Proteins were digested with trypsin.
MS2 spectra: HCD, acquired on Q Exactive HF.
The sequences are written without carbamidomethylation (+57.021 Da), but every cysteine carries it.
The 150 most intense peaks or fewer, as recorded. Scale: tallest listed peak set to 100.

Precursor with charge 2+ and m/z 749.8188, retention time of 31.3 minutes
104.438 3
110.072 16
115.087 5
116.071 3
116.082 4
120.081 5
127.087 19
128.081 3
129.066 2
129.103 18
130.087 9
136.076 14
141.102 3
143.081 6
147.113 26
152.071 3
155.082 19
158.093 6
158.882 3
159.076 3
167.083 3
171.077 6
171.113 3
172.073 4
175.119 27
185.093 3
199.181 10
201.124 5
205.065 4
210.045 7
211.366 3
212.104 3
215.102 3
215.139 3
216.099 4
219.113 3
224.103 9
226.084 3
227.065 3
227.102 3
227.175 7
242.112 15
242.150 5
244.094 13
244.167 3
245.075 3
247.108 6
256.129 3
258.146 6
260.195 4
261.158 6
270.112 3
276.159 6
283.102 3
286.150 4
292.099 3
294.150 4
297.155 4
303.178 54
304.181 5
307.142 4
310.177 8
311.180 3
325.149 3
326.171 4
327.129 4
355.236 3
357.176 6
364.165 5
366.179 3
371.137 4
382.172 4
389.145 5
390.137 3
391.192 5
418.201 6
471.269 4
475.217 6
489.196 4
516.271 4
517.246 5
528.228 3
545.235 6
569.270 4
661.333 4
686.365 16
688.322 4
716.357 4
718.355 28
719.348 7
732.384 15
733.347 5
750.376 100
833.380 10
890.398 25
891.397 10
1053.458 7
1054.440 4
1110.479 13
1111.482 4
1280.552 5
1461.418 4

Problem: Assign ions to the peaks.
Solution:
y1 +R 175.119
y2 +Q 303.178
y3 +D 418.201
y6 +GSV 661.333
y7 +G 718.355
y8 +N(+0.98) 833.380
y9 +G 890.398
y10 +Y 1053.458
y11 +G 1110.479
b2 +GP 155.082
b3 +S 242.112
b4 +M(+15.99) 389.145
y1-NH3 158.093
y2-NH3 286.150
y13-CH4SO 1280.552
b3-H2O 224.103
b4-CH4SO 325.149
b4-H2O 371.137
b5-CH4SO 382.172
b6-CH4SO 545.235
a2 127.087
SM(+15.99)G internal 292.099
immonium Y 136.076
y2 13C 304.181
y9 13C 891.397
y11 13C 1111.482

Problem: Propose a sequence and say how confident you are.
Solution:
1. GPSM(+15.99)GYGN(+0.98)GGSVDQR - 0.99

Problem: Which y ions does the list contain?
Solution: y1, y2, y3, y6, y7, y8, y9, y10 and y11.

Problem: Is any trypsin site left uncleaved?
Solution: None present.